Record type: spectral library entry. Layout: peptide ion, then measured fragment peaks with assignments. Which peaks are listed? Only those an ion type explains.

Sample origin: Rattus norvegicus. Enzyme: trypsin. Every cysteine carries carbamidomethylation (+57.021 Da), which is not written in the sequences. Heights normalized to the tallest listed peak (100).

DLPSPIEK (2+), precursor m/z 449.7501
70.066 ... 34 (Imm-P) | 84.082 ... 4 (Imm-K-NH3) | 86.097 ... 26 (Imm-L/I)
88.040 ... 2 (a1) | 129.103 ... 5 (y1-H2O) | 130.087 ... 3 (y1-NH3)
147.113 ... 5 (y1) | 183.150 ... 9 (internal-LP-CO) | 201.124 ... 100 (a2)
211.144 ... 6 (internal-LP) | 229.119 ... 5 (b2) | 243.650 ... 2 (y4++)
258.145 ... 10 (y2-H2O) | 264.135 ... 5 (internal-PSP-H2O) | 276.156 ... 11 (y2)
282.145 ... 3 (internal-PSP) | 298.177 ... 1 (a3) | 340.187 ... 14 (internal-PIE)
389.240 ... 2 (y3) | 395.230 ... 6 (internal-LPSP) | 427.219 ... 4 (internal-SPIE)
468.286 ... 1 (y4-H2O) | 486.293 ... 50 (y4) | 524.272 ... 6 (internal-PSPIE)
555.317 ... 3 (y5-H2O) | 573.325 ... 21 (y5) | 652.372 ... 1 (y6-H2O)
670.378 ... 58 (y6)
Estimated confidence: firm, 99%

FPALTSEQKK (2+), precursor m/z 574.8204
84.082 ... 29 (Imm-K-NH3) | 86.097 ... 22 (Imm-L/I) | 101.072 ... 3 (Imm-Q)
120.081 ... 81 (Imm-F) | 129.103 ... 60 (y1-H2O) | 130.087 ... 15 (y1-NH3)
141.102 ... 38 (internal-PA-CO) | 147.113 ... 21 (y1) | 169.098 ... 63 (internal-PA)
217.082 ... 4 (internal-SE) | 217.134 ... 36 (a2) | 245.129 ... 37 (b2)
257.161 ... 5 (internal-QK) | 258.108 ... 5 (internal-EQ) | 275.208 ... 17 (y2)
282.181 ... 21 (internal-PAL) | 298.156 ... 3 (b3-H2O) | 300.120 ... 4 (internal-TSE-H2O)
316.166 ... 21 (b3) | 318.130 ... 4 (internal-TSE) | 345.142 ... 13 (internal-SEQ)
383.229 ... 5 (internal-PALT) | 385.257 ... 4 (y3-H2O) | 386.239 ... 7 (y3-NH3)
403.268 ... 6 (y3) | 619.339 ... 21 (y5) | 720.389 ... 79 (y6)
833.475 ... 86 (y7) | 904.512 ... 77 (y8) | 1001.564 ... 100 (y9)
Estimated confidence: firm, 99%

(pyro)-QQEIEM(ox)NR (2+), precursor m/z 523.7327
84.045 ... 59 (a1) | 86.097 ... 57 (Imm-L/I) | 102.056 ... 15 (Imm-E)
175.120 ... 18 (y1) | 212.104 ... 23 (a2) | 240.098 ... 100 (b2)
352.114 ... 19 (b3-NH3) | 369.141 ... 22 (b3) | 436.199 ... 24 (y3)
501.241 ... 78 (y4-CH4SO) | 565.242 ... 93 (y4)
Estimated confidence: firm, 99%